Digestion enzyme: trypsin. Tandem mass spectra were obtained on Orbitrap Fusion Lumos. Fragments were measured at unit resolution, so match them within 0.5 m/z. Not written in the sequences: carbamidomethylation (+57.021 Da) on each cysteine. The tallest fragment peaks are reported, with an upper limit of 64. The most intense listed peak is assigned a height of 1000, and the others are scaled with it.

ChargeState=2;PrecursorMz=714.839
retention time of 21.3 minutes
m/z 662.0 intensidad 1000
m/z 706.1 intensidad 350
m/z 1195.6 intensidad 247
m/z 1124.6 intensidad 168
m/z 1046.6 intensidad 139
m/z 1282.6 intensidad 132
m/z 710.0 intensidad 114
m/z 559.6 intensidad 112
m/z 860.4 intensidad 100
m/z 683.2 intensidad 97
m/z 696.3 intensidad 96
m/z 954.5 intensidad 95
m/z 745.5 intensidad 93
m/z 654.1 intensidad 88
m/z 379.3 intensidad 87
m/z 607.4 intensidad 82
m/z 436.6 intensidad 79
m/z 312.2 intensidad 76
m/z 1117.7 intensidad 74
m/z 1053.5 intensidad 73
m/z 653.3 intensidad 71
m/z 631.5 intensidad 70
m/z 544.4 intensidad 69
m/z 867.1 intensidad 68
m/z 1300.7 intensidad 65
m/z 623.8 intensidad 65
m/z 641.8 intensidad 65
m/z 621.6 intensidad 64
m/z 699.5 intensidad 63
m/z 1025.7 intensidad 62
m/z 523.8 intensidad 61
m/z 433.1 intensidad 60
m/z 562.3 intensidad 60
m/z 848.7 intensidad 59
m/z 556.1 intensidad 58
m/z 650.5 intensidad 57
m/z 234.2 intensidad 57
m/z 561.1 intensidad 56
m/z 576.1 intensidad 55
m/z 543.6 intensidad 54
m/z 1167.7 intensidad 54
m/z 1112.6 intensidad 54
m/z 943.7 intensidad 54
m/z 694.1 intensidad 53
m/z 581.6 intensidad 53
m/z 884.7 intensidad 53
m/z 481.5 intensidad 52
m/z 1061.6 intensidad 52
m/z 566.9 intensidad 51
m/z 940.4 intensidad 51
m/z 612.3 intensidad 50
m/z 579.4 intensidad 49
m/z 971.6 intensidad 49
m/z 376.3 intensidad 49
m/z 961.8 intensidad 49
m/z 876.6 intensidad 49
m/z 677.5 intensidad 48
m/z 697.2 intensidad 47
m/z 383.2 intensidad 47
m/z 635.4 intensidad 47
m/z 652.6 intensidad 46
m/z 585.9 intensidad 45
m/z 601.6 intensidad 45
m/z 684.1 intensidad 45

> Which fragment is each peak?
y2 (234.2), y4 (376.3), y6 (631.5), y7 (745.5), y8 (860.4), y10 (1046.6), y11 (1117.7), y11 2+ (559.6), b3 (312.2), b4 (383.2), b9 (954.5), b10 (1053.5), b11 (1124.6), b12 (1195.6), b13 (1282.6), y9-H2O (971.6), y13-NH3 (1300.7), a12 (1167.7), prec-H2O 2+ (706.1)

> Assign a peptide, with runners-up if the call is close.
1. [-17.0265]-QAEAGEDNRVAASK, firm, 99%

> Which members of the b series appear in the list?
b3, b4, b9, b10, b11, b12 and b13.

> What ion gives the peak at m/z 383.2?
The peak at m/z 383.2 is assigned to b4, which represents the first 4 residues (QAEA), charge 1+.